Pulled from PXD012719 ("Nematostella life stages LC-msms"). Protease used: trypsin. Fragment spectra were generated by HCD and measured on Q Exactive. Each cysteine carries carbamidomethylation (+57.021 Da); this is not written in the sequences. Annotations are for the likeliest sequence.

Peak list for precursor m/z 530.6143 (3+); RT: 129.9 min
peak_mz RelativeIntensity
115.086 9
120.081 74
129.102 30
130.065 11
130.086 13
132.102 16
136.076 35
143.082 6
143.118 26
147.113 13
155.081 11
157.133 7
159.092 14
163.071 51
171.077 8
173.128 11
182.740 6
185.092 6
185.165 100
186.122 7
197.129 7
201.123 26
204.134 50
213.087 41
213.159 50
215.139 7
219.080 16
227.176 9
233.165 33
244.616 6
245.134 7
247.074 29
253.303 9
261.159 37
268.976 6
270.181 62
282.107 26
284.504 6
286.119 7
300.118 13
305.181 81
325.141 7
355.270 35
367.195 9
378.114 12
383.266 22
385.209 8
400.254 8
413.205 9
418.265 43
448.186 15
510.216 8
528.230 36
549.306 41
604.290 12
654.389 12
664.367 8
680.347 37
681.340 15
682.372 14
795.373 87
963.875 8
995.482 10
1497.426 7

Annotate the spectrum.
- a2, 185.165
- y7, 795.373
- y3, 305.181
- b3, 270.181
- y2, 204.134
- b2, 213.159
- y4, 418.265
- PD internal, 213.087
- y5, 549.306
- y6, 680.347
- PDSLD internal, 528.230
- a4, 355.270
- y1-18, 129.102
- DM internal, 247.074
- y4-17^2, 201.123
- PDS-18 internal, 282.107
- b4, 383.266
- DM-28 internal, 219.080
- b7, 682.372
- PDS internal, 300.118
- y1-17, 130.086
- y1, 147.113
- y11^2, 604.290
- DMM internal, 378.114
- y9, 995.482
- LPDS internal, 413.205
- y4-18, 400.254
- b7-18, 664.367
- LT-18 internal, 197.129
- LT internal, 215.139
- ML internal, 245.134
- y2-18, 186.122
- PD-28 internal, 185.092

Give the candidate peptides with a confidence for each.
LVGLPDSLDMMLTGK (prob. 99%)

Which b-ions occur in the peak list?
b2, b3, b4 and b7.

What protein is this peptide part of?
enoyl-CoA hydratase (NEMVEDRAFT_v1g189124, A7SF39), residues 199 to 213.

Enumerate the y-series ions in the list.
y1, y2, y3, y4, y5, y6, y7, y9 and y11.

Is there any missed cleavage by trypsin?
The peptide contains none.